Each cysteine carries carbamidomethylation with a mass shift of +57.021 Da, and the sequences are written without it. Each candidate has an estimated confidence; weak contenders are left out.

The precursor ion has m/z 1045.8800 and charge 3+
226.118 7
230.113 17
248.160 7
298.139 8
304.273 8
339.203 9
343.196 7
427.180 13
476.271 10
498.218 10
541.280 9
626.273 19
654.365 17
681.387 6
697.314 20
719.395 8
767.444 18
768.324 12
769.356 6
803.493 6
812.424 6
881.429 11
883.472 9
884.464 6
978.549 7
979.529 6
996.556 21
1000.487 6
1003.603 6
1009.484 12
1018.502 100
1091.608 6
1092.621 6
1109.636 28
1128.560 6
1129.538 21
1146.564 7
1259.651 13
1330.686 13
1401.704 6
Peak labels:
| m/z | ion |
|---|---|
| 248.16 | y2+ +TK |
| 476.27 | y4+ +VE |
| 719.40 | y7+ +GSV |
| 1018.50 | y10+ +PSD |
| 1146.56 | y11+ +Q |
| 1259.65 | y12+ +L |
| 1330.69 | y13+ +A |
| 1401.70 | y14+ +A |
| 230.11 | b2+ +TQ |
| 343.20 | b3+ +I |
| 681.39 | b6+ +PQL |
| 812.42 | b7+ +M |
| 883.47 | b8+ +A |
| 996.56 | b9+ +L |
| 1109.64 | b10+ +I |
| 1000.49 | y10-H2O+ |
| 1128.56 | y11-H2O+ |
| 1129.54 | y11-NH3+ |
| 978.55 | b9-H2O+ |
| 979.53 | b9-NH3+ |
| 1092.62 | b10-NH3+ |
| 226.12 | int PQ |
| 298.14 | int PAE |
| 339.20 | int QIP |
| 427.18 | int PAEE |
| 498.22 | int PAEEA |
| 541.28 | int PQLMA |
| 626.27 | int PAEEAQ |
| 654.37 | int PQLMAL |
Hits:
  TQIPQLMALIPAEEAQAALQPSDGSVVETK: 0.99
Mods: none
Molecular formula: C136H227N35O47S
Theoretical neutral mass: 3134.6169 Da
Intensity explained: 78%
Source protein: Sarcalumenin/eps15 family protein (TGGT1_231210, S7V2M1)

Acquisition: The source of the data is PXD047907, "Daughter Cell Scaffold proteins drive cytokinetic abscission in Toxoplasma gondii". The specimen is from Toxoplasma gondii GT1. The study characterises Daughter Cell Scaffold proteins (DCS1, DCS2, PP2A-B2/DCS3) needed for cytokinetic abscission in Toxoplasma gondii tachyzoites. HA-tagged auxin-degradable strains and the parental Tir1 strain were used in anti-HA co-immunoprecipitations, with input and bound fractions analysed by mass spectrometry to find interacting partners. Sample details: material: tachyzoites. Proteins were subjected to digestion with trypsin. Instrument of acquisition: Q Exactive.